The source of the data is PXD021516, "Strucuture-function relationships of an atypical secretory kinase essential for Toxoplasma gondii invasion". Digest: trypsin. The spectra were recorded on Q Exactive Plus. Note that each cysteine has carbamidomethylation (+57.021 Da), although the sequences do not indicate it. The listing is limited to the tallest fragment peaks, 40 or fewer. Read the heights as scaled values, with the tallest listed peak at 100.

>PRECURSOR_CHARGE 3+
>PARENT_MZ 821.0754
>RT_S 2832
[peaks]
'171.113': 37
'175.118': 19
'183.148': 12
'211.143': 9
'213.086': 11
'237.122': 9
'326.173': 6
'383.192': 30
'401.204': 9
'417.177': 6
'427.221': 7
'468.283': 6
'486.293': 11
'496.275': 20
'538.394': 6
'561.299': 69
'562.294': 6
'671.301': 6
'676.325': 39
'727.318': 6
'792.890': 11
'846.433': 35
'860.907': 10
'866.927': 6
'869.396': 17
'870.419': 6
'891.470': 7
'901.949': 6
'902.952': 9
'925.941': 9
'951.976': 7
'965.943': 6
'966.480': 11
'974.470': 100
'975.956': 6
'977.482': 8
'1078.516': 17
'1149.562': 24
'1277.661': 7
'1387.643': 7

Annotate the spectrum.
175.12 y1+ +R | 561.30 y5+ | 676.33 y6+ +D | 846.43 y8+ +GL | 977.48 y9+ +M | 1078.52 y10+ +T | 1149.56 y11+ +A | 1277.66 y12+ +K | 869.40 y16++ | 925.94 y17++ +L | 974.47 y18++ +P | 171.11 b2+ +GL | 401.20 b4+ +ET | 965.94 y18-NH3++ | 383.19 b4-H2O+ | 496.28 b5-H2O+ | 183.15 LP-CO internal | 211.14 LP internal | 427.22 PLTD internal

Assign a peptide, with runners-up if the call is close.
  GLETLPLTDDEKATMGLDGLSER (99%)

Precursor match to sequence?
From the calculated m/z, 821.0757, an error of -0.4 ppm follows.

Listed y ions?
y1, y5, y6, y8, y9, y10, y11, y12, y16, y17 and y18.

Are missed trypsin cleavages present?
1, C-terminal to K12.